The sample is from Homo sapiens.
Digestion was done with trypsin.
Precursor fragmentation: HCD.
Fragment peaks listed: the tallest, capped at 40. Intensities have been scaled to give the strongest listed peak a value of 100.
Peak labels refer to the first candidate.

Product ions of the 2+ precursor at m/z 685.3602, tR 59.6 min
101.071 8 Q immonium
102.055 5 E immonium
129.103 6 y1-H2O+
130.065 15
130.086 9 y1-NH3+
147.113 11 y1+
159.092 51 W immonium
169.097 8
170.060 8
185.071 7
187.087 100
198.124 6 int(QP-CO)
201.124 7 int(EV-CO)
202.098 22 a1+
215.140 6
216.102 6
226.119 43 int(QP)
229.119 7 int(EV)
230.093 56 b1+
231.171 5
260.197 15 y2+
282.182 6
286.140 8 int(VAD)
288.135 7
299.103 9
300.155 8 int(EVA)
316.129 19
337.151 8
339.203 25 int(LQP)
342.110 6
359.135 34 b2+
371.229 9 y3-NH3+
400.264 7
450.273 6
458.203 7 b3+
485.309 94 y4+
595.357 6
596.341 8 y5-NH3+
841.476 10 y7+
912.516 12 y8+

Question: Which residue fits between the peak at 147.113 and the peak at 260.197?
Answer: Gap of 113.084 observed, consistent with residue mass 113.084 for leucine or isoleucine (L/I).

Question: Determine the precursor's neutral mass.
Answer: M = (m/z − 1.00728) × 2 = 1368.706 Da.

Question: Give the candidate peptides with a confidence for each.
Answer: (carb)-WEVADLQPQLK
Confidence: 0.99

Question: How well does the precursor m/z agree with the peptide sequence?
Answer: Taking 685.3592 as the calculated m/z, the error equals +1.5 ppm.

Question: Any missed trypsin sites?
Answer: No missed sites.

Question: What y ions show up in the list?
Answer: y1, y2, y4, y7 and y8.